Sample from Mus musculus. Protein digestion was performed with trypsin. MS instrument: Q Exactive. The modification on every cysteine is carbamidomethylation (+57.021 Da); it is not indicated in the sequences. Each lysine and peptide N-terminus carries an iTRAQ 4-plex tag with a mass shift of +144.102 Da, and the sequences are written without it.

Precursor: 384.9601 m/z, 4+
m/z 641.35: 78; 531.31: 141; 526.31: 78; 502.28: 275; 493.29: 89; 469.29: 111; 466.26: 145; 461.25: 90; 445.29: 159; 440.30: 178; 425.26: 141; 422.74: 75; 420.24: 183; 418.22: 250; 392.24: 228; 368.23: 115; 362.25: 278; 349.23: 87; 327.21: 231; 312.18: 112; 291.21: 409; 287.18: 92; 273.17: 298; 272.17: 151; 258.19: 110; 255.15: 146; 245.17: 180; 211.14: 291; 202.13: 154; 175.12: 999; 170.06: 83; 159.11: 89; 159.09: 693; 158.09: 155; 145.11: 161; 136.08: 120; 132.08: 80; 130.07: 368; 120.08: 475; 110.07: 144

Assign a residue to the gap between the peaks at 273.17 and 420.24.
That is a gap of 147.07, so it matches phenylalanine (F) (residue mass 147.07).

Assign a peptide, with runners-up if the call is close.
GAFWSSVRPVMR - 0.99

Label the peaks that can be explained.
175.12 -> y(1), 159.09 -> W immonium, 120.08 -> F immonium, 273.17 -> b(2), 502.28 -> y(4), 392.24 -> a(3), 420.24 -> b(3), 245.17 -> a(2), 145.11 -> cleaved tag, 158.09 -> y(1)-NH3, 202.13 -> b(1), 466.26 -> y(8)++, 641.35 -> y(5)-NH3, 422.74 -> y(7)++

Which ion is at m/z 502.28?
The signal at m/z 502.28 corresponds to y(4), namely the last 4 residues (PVMR), charge 1+.

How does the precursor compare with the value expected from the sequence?
The calculated m/z is 384.9611, so the error is -2.6 ppm.

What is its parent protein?
Mitochondria-eating protein (Spata18, Q0P557), residues 490 to 501.

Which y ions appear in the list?
y1, y4, y7 and y8.